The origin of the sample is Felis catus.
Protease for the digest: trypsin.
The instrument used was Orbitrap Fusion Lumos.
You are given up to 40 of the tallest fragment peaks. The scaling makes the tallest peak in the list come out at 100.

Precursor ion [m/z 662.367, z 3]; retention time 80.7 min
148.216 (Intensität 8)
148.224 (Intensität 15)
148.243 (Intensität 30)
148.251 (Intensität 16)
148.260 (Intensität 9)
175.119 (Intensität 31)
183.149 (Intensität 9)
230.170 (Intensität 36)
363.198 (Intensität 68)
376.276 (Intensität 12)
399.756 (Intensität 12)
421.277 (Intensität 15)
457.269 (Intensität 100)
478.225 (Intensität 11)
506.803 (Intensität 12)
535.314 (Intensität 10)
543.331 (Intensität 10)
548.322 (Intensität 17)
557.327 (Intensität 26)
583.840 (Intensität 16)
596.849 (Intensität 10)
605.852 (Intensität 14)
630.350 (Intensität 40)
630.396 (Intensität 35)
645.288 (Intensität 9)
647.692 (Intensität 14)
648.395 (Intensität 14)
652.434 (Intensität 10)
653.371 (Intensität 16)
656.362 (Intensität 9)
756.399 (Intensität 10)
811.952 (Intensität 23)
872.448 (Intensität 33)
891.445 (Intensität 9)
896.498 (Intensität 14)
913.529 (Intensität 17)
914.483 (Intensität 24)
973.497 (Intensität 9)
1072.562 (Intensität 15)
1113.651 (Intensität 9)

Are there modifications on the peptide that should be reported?
Yes, modified as follows: a TMT 6/10/11-plex tag on the N-terminus.

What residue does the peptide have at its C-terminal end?
Arginine [R].

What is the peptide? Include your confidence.
[+229.1629]-IGRIEDVTPIPSDSTR (confidence 99%)

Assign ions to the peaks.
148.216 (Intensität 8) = ?
148.224 (Intensität 15) = ?
148.243 (Intensität 30) = ?
148.251 (Intensität 16) = ?
148.260 (Intensität 9) = ?
175.119 (Intensität 31) = y1
183.149 (Intensität 9) = ?
230.170 (Intensität 36) = cleaved tag
363.198 (Intensität 68) = y3
376.276 (Intensität 12) = ?
399.756 (Intensität 12) = b5 2+
421.277 (Intensität 15) = ?
457.269 (Intensität 100) = b6 2+
478.225 (Intensität 11) = y4
506.803 (Intensität 12) = b7 2+
535.314 (Intensität 10) = ?
543.331 (Intensität 10) = ?
548.322 (Intensität 17) = b8-H2O 2+
557.327 (Intensität 26) = b8 2+
583.840 (Intensität 16) = ?
596.849 (Intensität 10) = b9-H2O 2+
605.852 (Intensität 14) = b9 2+
630.350 (Intensität 40) = ?
630.396 (Intensität 35) = ?
645.288 (Intensität 9) = y6-NH3
647.692 (Intensität 14) = ?
648.395 (Intensität 14) = ?
652.434 (Intensität 10) = b4-NH3
653.371 (Intensität 16) = ?
656.362 (Intensität 9) = precursor-H2O 3+
756.399 (Intensität 10) = ?
811.952 (Intensität 23) = b13 2+
872.448 (Intensität 33) = y8
891.445 (Intensität 9) = ?
896.498 (Intensität 14) = b6-NH3
913.529 (Intensität 17) = b6
914.483 (Intensität 24) = ?
973.497 (Intensität 9) = y9
1072.562 (Intensität 15) = y10
1113.651 (Intensität 9) = b8